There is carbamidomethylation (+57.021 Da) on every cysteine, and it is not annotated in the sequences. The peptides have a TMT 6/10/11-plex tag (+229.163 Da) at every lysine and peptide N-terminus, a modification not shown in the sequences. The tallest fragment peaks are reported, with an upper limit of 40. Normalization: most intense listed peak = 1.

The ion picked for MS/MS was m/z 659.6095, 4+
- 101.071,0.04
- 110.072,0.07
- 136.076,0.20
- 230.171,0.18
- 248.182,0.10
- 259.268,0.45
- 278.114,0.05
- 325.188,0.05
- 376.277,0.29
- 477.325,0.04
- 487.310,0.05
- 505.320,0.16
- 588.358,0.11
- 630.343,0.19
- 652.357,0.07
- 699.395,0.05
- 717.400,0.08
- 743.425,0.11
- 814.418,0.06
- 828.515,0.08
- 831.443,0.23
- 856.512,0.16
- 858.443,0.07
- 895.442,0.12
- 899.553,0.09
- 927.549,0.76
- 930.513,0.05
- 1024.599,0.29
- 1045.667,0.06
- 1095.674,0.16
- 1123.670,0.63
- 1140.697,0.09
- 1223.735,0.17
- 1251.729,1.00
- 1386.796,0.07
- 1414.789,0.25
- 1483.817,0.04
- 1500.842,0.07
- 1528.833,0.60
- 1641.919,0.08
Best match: REDLIAPVQYNLVNEM[Oxidation]EK, very high, 99%
PTMs: oxidation on M16 | Formula: C110[13C]8H193N27[15N]2O36S | Calculated mass: 2634.4093 Da | Mass error: -0.1 ppm | Explained intensity: 86% | Bond coverage: 14 of 17 | Protein match: Uncharacterized acyl--CoA ligase YtcI (ytcI, C0SPB0) | Position in protein: 4-21 | Species: Bacillus subtilis | Precursor neutral mass: 2634.409 Da
Marked peaks: y1 +K 376.277 | y2 +E 505.320 | y3 +M[Oxidation] 652.357 | y5 +NE 895.442 | b3 +RED 630.343 | b4 +L 743.425 | b5 +I 856.512 | b6 +A 927.549 | b7 +P 1024.599 | b8 +V 1123.670 | b9 +Q 1251.729 | b10 +Y 1414.789 | b11 +N 1528.833 | b12 +L 1641.919 | y2-H2O 487.310 | y3-CH4SO 588.358 | y4-CH4SO 717.400 | y5-CH4SO 831.443 | y6-CH4SO 930.513 | a5 828.515 | a6 899.553 | a8 1095.674 | a9 1223.735 | a10 1386.796 | a11 1500.842 | YN internal 278.114 | PVQ internal 325.188 | immonium Q 101.071 | immonium Y 136.076 | whole tag 230.171

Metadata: The origin of the sample is Bacillus subtilis PY79. Conditions of this sample: strain: PY79; material: mature spores; extract: high pH reversed-phase peptide fraction; fraction: 3. The digest was prepared with trypsin. Mass spectrometer: Orbitrap Fusion.